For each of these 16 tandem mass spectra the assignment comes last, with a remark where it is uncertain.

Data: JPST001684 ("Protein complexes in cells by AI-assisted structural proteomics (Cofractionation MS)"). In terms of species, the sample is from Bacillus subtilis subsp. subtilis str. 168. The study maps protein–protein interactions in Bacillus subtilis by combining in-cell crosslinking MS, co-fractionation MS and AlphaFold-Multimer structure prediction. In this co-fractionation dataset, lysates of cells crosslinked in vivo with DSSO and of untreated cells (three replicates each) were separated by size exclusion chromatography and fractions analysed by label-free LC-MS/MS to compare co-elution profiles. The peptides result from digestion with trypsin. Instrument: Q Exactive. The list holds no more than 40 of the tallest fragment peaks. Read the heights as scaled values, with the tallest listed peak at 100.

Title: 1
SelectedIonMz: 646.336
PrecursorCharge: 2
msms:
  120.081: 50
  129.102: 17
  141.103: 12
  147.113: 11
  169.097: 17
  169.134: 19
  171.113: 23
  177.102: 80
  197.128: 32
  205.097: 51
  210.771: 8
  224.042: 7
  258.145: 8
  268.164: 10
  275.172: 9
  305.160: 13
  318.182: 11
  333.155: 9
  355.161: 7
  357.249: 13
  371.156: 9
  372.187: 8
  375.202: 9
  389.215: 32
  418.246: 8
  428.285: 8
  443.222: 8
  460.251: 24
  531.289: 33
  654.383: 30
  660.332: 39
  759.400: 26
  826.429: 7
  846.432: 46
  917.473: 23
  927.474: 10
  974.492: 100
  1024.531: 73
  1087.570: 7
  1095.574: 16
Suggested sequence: GFIGASVEAANQK - 99%
Share of listed intensity explained: 67% | Bonds covered: 11 of 12 | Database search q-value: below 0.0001 | Observed mass: 1290.657 Da
Ions assigned:
ion	m/z
y_10	974.492
a_2	177.102
b_2	205.097
Imm-F	120.081
y_8	846.432
y_6	660.332
y_5	531.289
y_3	389.215
y_7	759.400
y_4	460.251
y_9	917.473
internal IG	171.113
y_1-H2O	129.102
y_1	147.113
b_3	318.182
b_4	375.202
y_2	275.172
y_2-NH3	258.145
y_4-NH3	443.222
y_3-NH3	372.187
y_11	1087.570

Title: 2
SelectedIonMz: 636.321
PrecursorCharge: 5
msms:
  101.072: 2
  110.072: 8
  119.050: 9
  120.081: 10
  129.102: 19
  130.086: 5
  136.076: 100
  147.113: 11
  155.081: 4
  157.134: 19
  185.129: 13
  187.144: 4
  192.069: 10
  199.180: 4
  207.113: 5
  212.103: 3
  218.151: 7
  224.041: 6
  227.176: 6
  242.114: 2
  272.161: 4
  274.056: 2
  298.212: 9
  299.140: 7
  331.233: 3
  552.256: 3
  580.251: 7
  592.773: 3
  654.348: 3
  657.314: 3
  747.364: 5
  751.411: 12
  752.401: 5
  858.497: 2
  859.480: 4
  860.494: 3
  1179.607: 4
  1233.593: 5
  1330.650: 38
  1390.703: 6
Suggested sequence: IASFLENHPAVQTLYYPGSSNHPGHELAK - 90%
Share of listed intensity explained: 79% | Bonds covered: 11 of 28 | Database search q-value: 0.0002 | Observed mass: 3176.569 Da
Ions assigned:
ion	m/z
Imm-Y	136.076
y_13	1330.650
a_2	157.134
y_1-H2O	129.102
b_2	185.129
y_7	751.411
y_1	147.113
Imm-F	120.081
Imm-H	110.072
y_2	218.151
internal PGSSNH	580.251
b_13-H2O	1390.703
y_14++	747.364
y_1-NH3	130.086
b_14-H2O++	752.401
y_12	1233.593
b_11	1179.607
internal PG	155.081
b_3	272.161
y_3	331.233
y_6	654.348
y_13-NH3++	657.314
internal PGS	242.114
Imm-Q	101.072

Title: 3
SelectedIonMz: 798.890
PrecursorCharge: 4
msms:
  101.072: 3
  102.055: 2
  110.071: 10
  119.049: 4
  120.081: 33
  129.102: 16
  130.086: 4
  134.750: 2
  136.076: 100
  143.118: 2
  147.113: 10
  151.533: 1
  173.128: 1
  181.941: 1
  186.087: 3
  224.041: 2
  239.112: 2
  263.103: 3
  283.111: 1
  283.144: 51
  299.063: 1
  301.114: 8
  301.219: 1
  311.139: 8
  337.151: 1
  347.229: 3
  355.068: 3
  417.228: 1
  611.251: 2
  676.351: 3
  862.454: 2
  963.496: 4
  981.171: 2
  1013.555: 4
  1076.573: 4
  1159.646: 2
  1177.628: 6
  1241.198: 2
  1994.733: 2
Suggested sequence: YFDGQIGSYKGAVTEFDHTLTSVAEETVK - 90%
Share of listed intensity explained: 89% | Bonds covered: 9 of 28 | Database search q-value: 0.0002 | Observed mass: 3191.531 Da
Ions assigned:
ion	m/z
Imm-Y	136.076
a_2	283.144
Imm-F	120.081
y_1-H2O	129.102
Imm-H	110.071
y_1	147.113
internal DGQ	301.114
b_2	311.139
y_11	1177.628
y_1-NH3	130.086
y_10	1076.573
y_9	963.496
y_3	347.229
y_6	676.351
Imm-Q	101.072
internal FD	263.103
internal GQ	186.087
b_5	611.251
Imm-E	102.055
y_8	862.454
internal HT	239.112

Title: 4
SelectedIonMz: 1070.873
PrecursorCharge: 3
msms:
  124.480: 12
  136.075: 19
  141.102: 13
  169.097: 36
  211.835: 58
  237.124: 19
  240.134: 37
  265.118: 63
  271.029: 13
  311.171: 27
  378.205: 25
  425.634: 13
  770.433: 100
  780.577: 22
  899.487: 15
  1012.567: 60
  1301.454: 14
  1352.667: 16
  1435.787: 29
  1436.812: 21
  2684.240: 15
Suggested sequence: TYIVSQFEDAGVGYNMPAAAILEGPLDIQK - 60%
Observed mass: 3209.597 Da
Ions assigned:
ion	m/z
y_7	770.433
b_2	265.118
y_9	1012.567
internal PAA	240.134
internal PA	169.097
y_14	1435.787
internal PAAA	311.171
b_3	378.205
a_2	237.124
Imm-Y	136.075
y_8	899.487
internal PA-CO	141.102

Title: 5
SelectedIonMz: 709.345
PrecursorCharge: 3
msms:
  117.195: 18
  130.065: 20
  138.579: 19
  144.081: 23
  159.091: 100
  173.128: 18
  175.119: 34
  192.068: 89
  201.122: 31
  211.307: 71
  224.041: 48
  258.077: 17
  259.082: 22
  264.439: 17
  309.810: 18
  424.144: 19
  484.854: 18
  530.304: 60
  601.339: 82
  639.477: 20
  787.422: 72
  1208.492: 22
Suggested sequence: ASLQNNHDQMSLWAGQGIR - 60%
Observed mass: 2125.013 Da
Ions assigned:
ion	m/z
Imm-W	159.091
y_6	601.339
y_7	787.422
y_5	530.304
y_1	175.119
internal SL	201.122
b_11-H2O	1208.492
internal SL-CO	173.128

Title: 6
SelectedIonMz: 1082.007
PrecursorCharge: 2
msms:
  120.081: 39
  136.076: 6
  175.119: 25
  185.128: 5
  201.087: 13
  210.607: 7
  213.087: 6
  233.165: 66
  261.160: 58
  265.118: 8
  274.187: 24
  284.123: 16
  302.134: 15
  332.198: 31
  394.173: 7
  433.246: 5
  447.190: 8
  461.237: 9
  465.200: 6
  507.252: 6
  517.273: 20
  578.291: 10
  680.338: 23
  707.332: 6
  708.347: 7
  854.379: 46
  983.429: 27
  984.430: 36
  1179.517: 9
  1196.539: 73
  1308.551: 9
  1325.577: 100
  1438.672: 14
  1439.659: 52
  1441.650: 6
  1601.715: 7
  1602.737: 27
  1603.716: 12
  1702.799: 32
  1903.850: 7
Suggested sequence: FIAETYLENVEC[+71.0371]YNEVR - 90%
Observed mass: 2161.999 Da
Ions assigned:
ion	m/z
y_10	1325.577
y_9	1196.539
a_2	233.165
b_2	261.160
y_6	854.379
Imm-F	120.081
y_13	1702.799
b_3	332.198
y_7	983.429
y_1	175.119
y_2	274.187
y_5	680.338
y_4	517.273
internal AET-H2O	284.123
internal AET	302.134
y_11	1438.672
internal AE	201.087
y_9-NH3	1179.517
b_4	461.237
y_10-NH3	1308.551
internal TY	265.118
y_12	1601.715
internal AETY	465.200
Imm-Y	136.076
b_6-H2O	707.332
a_4	433.246
internal IA	185.128

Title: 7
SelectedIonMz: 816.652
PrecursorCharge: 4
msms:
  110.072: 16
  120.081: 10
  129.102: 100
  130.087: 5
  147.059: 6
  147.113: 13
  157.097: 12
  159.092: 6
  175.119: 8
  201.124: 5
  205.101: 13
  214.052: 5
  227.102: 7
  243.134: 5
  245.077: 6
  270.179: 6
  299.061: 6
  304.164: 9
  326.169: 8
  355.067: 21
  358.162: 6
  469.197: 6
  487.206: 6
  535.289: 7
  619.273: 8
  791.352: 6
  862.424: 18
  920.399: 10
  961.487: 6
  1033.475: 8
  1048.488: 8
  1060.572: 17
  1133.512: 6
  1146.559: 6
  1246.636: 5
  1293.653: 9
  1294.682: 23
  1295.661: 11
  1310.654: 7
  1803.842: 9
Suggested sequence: KFSDLGVDVKEDDTMDITGHGAGNLIC[+71.0371]TLK - 60%
Observed mass: 3262.579 Da
Ions assigned:
ion	m/z
y_1-H2O	129.102
b_8	862.424
y_10	1060.572
Imm-H	110.072
y_1	147.113
Imm-F	120.081
y_4	535.289
b_9	961.487
internal LGV	270.179
y_1-NH3	130.087

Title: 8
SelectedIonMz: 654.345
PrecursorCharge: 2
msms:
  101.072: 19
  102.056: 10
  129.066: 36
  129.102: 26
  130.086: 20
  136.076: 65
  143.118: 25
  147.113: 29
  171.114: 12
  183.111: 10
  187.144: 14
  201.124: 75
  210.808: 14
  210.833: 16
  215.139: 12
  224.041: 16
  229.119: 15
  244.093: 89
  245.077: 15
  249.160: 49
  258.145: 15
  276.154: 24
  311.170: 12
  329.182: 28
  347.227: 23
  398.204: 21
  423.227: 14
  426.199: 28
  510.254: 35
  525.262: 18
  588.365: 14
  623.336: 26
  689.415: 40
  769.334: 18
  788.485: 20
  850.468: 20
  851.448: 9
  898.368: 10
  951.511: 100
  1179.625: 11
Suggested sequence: GADITNILSFEK - 99%
Share of listed intensity explained: 61% | Bonds covered: 9 of 11 | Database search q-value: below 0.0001 | Observed mass: 1306.675 Da
Ions assigned:
ion	m/z
y_8	951.511
b_3	244.093
internal LS	201.124
b_2	129.066
y_4	510.254
y_1	147.113
internal ITN	329.182
y_1-H2O	129.102
y_5	623.336
y_2	276.154
y_7	850.468
y_1-NH3	130.086
a_2	101.072
y_2-H2O	258.145
internal DI	229.119
y_3	423.227
internal IT-CO	187.144
internal ITN-H2O	311.170
internal IT	215.139
y_10	1179.625
Imm-E	102.056
internal LS-H2O	183.111

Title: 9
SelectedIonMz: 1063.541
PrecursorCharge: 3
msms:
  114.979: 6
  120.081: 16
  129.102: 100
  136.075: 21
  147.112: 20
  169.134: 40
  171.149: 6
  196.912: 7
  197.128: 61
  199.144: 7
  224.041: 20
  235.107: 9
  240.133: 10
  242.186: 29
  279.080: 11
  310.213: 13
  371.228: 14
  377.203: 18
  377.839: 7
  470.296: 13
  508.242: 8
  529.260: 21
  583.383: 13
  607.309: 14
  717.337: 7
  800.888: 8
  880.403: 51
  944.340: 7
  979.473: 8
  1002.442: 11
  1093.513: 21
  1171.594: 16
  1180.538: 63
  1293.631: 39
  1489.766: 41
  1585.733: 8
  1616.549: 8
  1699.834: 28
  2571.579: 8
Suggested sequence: LKEVLDAC[+71.0371]DIKDADVPVISNVSADVMTEK - 90%
Observed mass: 3187.601 Da
Ions assigned:
ion	m/z
y_1-H2O	129.102
y_11	1180.538
internal VP	197.128
y_8	880.403
y_14	1489.766
internal VP-CO	169.134
y_12	1293.631
b_2	242.186
b_15	1699.834
y_10	1093.513
y_1	147.112
y_3	377.203
b_10	1171.594
b_3	371.228
y_5	607.309
b_4	470.296
b_5	583.383
internal PVI	310.213
b_14++	800.888
y_9	979.473
y_4	508.242

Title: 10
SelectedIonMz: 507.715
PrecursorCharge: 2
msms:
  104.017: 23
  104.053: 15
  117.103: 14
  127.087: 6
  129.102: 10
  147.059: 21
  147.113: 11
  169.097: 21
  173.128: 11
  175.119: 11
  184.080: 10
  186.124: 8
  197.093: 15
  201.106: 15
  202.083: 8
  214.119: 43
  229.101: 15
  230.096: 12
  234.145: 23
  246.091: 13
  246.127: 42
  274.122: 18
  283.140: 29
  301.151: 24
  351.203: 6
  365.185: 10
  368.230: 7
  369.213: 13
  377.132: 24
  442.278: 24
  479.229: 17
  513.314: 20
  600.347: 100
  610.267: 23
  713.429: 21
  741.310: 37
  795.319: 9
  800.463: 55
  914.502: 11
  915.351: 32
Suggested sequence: VC[+71.0371]MMNMSK - 90%
Observed mass: 1013.415 Da
Ions assigned:
ion	m/z
a_2	246.127
y_6	741.310
y_7	915.351
internal MMN	377.132
y_2	234.145
y_5	610.267
b_2	274.122
y_4	479.229
Imm-M	104.053
y_1	147.113
y_1-H2O	129.102
y_3	365.185

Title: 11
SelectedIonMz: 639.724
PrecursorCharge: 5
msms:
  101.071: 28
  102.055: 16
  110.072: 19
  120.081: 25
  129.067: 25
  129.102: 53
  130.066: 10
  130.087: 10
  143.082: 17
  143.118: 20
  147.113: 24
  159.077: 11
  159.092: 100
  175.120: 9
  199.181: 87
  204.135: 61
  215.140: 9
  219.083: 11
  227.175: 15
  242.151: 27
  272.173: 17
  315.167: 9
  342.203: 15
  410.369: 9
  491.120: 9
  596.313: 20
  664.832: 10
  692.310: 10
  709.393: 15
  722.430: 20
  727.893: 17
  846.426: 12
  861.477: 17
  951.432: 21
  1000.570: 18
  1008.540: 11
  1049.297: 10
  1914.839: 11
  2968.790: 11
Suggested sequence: GAVRPDIEAFRELPEWIEEHKDMLEGK - 90%
Share of listed intensity explained: 52% | Bonds covered: 7 of 26 | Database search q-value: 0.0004 | Observed mass: 3193.584 Da
Ions assigned:
ion	m/z
Imm-W	159.092
y_2	204.135
y_1-H2O	129.102
a_2	101.071
Imm-F	120.081
b_2	129.067
y_1	147.113
b_6	596.313
Imm-H	110.072
b_13++	727.893
Imm-E	102.055
b_7	709.393
y_1-NH3	130.087
y_11++	664.832
y_3-H2O	315.167

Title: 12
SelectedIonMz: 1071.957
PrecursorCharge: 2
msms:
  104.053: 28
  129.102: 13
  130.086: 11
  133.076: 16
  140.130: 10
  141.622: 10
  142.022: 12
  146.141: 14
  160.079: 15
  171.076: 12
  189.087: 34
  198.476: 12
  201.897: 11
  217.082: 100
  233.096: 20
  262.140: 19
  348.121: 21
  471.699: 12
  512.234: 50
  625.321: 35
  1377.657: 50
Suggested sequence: SEMTDDSPSYEYLLSYDK - 90%
Share of listed intensity explained: 76% | Bonds covered: 6 of 17 | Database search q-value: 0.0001 | Observed mass: 2141.899 Da
Ions assigned:
ion	m/z
b_2	217.082
y_4	512.234
y_11	1377.657
y_5	625.321
a_2	189.087
Imm-M	104.053
b_3	348.121
internal MT	233.096
y_2	262.140
y_1-H2O	129.102
y_1-NH3	130.086

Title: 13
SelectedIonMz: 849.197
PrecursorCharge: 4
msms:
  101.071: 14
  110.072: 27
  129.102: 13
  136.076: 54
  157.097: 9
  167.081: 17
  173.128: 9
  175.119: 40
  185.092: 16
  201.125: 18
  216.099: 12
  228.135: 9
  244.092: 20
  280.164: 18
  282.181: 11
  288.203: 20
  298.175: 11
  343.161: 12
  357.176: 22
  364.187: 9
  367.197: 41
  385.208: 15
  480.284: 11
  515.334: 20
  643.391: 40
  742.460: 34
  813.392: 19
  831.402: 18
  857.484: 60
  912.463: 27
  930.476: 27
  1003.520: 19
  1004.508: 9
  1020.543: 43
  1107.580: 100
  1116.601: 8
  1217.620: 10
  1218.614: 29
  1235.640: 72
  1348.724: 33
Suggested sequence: ISVQGTGMGVPSISIYVNELIQSYDVQNLIR - 90%
Share of listed intensity explained: 90% | Bonds covered: 13 of 30 | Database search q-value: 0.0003 | Observed mass: 3392.759 Da
Ions assigned:
ion	m/z
y_9	1107.580
y_10	1235.640
y_7	857.484
Imm-Y	136.076
y_8	1020.543
y_5	643.391
y_1	175.119
y_6	742.460
y_11	1348.724
y_10-NH3	1218.614
b_10-H2O	912.463
b_10	930.476
internal NEL	357.176
internal NE	244.092
y_2	288.203
y_4	515.334
y_8-NH3	1003.520
b_9-H2O	813.392
b_9	831.402
internal PSI-H2O	280.164
b_2	201.125
internal PS-H2O	167.081
internal PS	185.092
internal PSIS	385.208
Imm-Q	101.071
internal GV-CO	129.102
internal VNE	343.161
internal QS	216.099
internal PSI	298.175
b_3-H2O	282.181
y_10-H2O	1217.620
internal GV	157.097
internal VQ	228.135
a_2	173.128
internal SIY	364.187

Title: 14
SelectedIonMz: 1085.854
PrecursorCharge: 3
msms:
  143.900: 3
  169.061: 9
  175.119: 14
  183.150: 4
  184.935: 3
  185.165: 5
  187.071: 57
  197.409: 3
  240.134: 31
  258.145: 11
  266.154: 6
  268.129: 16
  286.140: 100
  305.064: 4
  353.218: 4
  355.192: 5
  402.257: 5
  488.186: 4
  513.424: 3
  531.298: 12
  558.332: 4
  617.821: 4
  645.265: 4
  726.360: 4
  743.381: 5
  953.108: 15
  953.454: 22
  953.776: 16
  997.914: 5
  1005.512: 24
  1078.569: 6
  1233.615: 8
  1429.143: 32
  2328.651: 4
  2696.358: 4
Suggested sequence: EGVIPPTINIQTPDEEC[+71.0371]DLDYVPDEARR - 90%
Observed mass: 3254.540 Da
Ions assigned:
ion	m/z
b_3	286.140
b_2	187.071
y_8	1005.512
b_3-H2O	268.129
y_1	175.119
y_4	531.298
a_3	258.145
b_2-H2O	169.061
y_10	1233.615
y_4++	266.154
y_6	743.381
y_3	402.257
y_6-NH3	726.360

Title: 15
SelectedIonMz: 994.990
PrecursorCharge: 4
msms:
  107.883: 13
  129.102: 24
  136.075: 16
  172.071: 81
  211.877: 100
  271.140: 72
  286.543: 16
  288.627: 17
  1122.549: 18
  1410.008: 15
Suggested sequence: GNVVNSIYNYPTHQTFFSSSEKLEIGDVAFITENR - 60%
Observed mass: 3975.931 Da
Ions assigned:
ion	m/z
b_2	172.071
b_3	271.140
Imm-Y	136.075

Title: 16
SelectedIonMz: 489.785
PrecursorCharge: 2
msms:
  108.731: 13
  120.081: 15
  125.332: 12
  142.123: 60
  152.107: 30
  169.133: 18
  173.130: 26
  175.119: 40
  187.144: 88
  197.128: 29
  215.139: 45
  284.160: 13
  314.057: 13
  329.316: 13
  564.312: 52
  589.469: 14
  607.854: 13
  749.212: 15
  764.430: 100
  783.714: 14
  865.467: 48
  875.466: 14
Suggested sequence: LTSIEFIR - 99%
Share of listed intensity explained: 56% | Bonds covered: 3 of 7 | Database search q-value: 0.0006 | Observed mass: 977.555 Da
Ions assigned:
ion	m/z
y_6	764.430
a_2	187.144
y_4	564.312
b_2	215.139
y_1	175.119
b_2-H2O	197.128
Imm-F	120.081
b_3-H2O	284.160